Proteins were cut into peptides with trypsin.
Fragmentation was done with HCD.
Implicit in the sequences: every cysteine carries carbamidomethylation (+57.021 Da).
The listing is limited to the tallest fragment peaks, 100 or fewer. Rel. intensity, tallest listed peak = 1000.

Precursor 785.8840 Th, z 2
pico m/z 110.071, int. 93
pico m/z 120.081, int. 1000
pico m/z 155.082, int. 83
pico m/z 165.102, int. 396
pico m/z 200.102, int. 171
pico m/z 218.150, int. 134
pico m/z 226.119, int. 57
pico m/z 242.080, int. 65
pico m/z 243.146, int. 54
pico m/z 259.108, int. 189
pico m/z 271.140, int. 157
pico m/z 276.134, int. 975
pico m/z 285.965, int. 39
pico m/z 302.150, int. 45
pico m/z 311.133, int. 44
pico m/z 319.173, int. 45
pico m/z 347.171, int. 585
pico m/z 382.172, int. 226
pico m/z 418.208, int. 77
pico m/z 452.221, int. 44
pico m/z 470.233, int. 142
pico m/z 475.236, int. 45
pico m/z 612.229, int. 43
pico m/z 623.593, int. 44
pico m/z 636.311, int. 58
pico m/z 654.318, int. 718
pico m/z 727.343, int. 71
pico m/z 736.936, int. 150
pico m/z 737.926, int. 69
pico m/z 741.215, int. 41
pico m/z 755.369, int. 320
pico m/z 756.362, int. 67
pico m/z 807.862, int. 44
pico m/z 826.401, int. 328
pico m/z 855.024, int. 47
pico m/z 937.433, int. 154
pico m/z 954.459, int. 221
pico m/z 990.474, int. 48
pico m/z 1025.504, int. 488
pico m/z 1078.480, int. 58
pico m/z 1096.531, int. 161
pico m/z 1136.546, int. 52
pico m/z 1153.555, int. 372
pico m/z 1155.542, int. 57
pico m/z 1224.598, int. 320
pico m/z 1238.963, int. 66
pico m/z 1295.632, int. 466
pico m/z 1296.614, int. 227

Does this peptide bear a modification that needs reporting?
No, nothing to report.

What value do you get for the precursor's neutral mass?
1569.753 Da = 2 × (m/z − 1.00728).

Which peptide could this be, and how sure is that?
FQAAGAAQATPSHDAK (confidence 99%)

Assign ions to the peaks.
120.081 is imm F, 276.134 is b2, 654.318 is y6, 347.171 is b3, 1025.504 is y10, 1295.632 is y14, 1153.555 is y12, 826.401 is y8, 755.369 is y7, 1224.598 is y13, 954.459 is y9, 259.108 is b2-17, 200.102 is int QA, 1096.531 is y11, 271.140 is int QAA, 937.433 is y9-17, 470.233 is y4, 218.150 is y2, 110.071 is imm H, 418.208 is b4, 727.343 is b8-18, 636.311 is y6-18, 1136.546 is y12-17, 319.173 is a3, 475.236 is b5, 452.221 is y4-18

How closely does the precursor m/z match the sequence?
theoretical_mz=785.8841; error=-0.1 ppm.

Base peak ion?
The ion observed at m/z 120.081 is imm F. It represents the immonium ion of phenylalanine.

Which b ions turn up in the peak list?
b2, b3, b4 and b5.

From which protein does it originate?
LIM domain-containing protein 2 (LIMD2, Q9BT23), residues 2 to 17.